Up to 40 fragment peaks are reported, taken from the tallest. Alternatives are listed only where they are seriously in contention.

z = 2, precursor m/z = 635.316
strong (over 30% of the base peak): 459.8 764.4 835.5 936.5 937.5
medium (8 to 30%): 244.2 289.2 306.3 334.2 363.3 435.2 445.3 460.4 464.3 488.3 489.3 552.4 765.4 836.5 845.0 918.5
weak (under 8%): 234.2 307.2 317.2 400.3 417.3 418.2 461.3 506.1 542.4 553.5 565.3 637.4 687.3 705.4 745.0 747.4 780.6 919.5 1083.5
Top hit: WFTAQATTTSR (confidence 99%)
Mods: none | Chemical formula: C56H84N16O18 | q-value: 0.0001 | From protein: Aminopeptidase N (pepN, Q6MK88) | Location: 752-762 | Residues whose order the peaks leave open: Q5-A6, T9-R11
Assignments: 244.2: y_2-H2O, 306.3: a_2, 317.2: b_2-NH3, 334.2: b_2, 363.3: y_3, 417.3: b_3-H2O, 435.2: b_3, 459.8: y_9-H2O^2, 464.3: y_4, 488.3: b_4-H2O, 542.4: y_10^2, 565.3: y_5, 687.3: b_6-H2O, 705.4: b_6, 747.4: y_7-NH3, 764.4: y_7, 765.4: y_7 iso1, 835.5: y_8, 836.5: y_8 iso1, 918.5: y_9-H2O, 936.5: y_9, 937.5: y_9 iso1, 1083.5: y_10

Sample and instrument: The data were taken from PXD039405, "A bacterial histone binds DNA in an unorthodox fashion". Sample conditions: organism: Bdellovibrio bacteriovorus; material: cells; extract: sucrose gradient top fraction (soluble cytosolic proteins); method: LTQ Orbitrap Velos, CID, 120 min stepped gradient. Enzyme used for proteolysis: trypsin. Dissociation method: CID. Fragment m/z values are accurate only to about 0.5.